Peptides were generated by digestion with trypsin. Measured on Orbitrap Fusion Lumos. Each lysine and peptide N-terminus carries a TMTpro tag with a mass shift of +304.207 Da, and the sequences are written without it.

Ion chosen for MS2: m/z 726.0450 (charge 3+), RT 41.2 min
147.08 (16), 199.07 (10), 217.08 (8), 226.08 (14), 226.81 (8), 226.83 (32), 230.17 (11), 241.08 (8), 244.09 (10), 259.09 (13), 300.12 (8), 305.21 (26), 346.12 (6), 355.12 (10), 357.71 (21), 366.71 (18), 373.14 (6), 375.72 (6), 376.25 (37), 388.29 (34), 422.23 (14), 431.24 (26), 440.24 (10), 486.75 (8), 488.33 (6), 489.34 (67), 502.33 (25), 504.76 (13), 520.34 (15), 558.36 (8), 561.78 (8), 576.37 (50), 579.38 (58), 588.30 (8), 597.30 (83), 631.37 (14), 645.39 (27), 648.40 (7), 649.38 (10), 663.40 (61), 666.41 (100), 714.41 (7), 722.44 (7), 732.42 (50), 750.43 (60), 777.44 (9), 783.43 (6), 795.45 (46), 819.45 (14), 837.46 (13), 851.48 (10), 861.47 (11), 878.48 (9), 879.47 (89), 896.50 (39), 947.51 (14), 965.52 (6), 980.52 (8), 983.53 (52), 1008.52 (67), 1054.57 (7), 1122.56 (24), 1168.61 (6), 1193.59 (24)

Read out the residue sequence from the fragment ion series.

The precursor sits at m/z 726.0450 with charge 3+, so the neutral mass is 2175.113 Da.

y-ion ladder, read starting at the C-terminus, from H2O plus a proton (19.018):
y1 147.08: +128.06 = Q
y2 579.38: +432.30 = K(+304.21)
y3 666.41: +87.03 = S
y4 795.45: +129.04 = E
y5 896.50: +101.05 = T
y6 983.53: +87.03 = S
y7 1054.57: +71.04 = A
y8 1168.61: +114.04 = N
Last y -> MH+ (whole peptide): 1007.51 = an unassigned stretch

b ions, from the N-terminus, starting at a proton (1.007):
b1 376.25: +375.24 = A with the terminal +304.21
b2 489.34: +113.09 = L/I
b3 576.37: +87.03 = S
b4 663.40: +87.03 = S
b5 750.43: +87.03 = S
b6 879.47: +129.04 = a gap consistent with E
b7 1008.52: +129.05 = E
b8 1122.56: +114.04 = N
b9 1193.59: +71.03 = A

That gives ALSSS[129.04 Da]ENASTESKQ; these steps do not settle the rest. Any L could be I.

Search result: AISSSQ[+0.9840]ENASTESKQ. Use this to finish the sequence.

129.04: Q[+0.9840], 129.043 by calculation
Its calculated mass is 2175.115 Da, and the precursor gives 2175.113.

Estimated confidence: very high
Interpreted peaks:
y1: 147.08
int. SQ[+0.9840]-18: 199.07
int. SQ[+0.9840]: 217.08
int. EN-18: 226.08
int. Q[+0.9840]E-18: 241.08
int. EN: 244.09
int. Q[+0.9840]E: 259.09
cleaved tag: 305.21
int. SQ[+0.9840]E: 346.12
int. Q[+0.9840]EN-18: 355.12
int. Q[+0.9840]EN: 373.14
b1: 376.25
y5-17^2+: 440.24
b2: 489.34
int. SK-18: 502.33
int. SK: 520.34
b3-18: 558.36
b3: 576.37
y2: 579.38
b4-18: 645.39
y3-18: 648.40
y3-17: 649.38
b4: 663.40
y3: 666.41
a5: 722.44
b5-18: 732.42
b5: 750.43
y4-18: 777.44
y4: 795.45
a6: 851.48
b6-18: 861.47
b6: 879.47
y5: 896.50
y6-18: 965.52
a7: 980.52
y6: 983.53
b7: 1008.52
y7: 1054.57
b8: 1122.56
y8: 1168.61
b9: 1193.59